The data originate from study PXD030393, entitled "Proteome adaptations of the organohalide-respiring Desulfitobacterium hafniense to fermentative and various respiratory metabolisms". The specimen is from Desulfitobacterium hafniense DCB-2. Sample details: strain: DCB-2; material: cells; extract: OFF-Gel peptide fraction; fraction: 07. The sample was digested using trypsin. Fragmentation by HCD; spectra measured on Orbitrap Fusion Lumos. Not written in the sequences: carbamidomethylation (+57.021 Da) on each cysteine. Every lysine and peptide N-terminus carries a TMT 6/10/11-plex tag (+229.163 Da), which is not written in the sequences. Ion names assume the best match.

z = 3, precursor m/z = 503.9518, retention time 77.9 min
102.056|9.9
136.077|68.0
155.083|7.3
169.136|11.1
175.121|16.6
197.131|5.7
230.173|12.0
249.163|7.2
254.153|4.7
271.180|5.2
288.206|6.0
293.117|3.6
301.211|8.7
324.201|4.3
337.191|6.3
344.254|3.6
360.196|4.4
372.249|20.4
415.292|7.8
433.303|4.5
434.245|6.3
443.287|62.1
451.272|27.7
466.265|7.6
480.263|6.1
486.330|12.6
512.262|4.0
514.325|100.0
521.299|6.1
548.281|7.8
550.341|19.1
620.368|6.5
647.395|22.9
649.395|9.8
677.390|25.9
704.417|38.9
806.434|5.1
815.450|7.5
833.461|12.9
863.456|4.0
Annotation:
175.12	y1
288.21	y2
451.27	y3
550.34	y4
647.40	y5
324.20	y5++
704.42	y6
833.46	y7
301.21	b1
372.25	b2
443.29	b3
514.33	b4
677.39	b5
806.43	b6
863.46	b7
271.18	y2-NH3
434.25	y3-NH3
815.45	y7-H2O
344.25	a2
415.29	a3
486.33	a4
649.40	a5
155.08	internal GP
169.14	internal PV-CO
197.13	internal PV
254.15	internal GPV
293.12	internal YE
360.20	internal PVY
102.06	imm. E
136.08	imm. Y
230.17	cleaved tag
Call: AAAAYEGPVYIR
Probability: 99%
Not ruled out: n/a
Modifications: only the fixed ones; Elemental formula: C67[13C]4H109N16[15N]O19; Theoretical neutral mass: 1508.8190 Da; Precursor error: +9.6 ppm; Intensity explained: 91%; Bond coverage: 11 of 11; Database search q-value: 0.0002; Species: Desulfitobacterium hafniense; Order taken from the database: none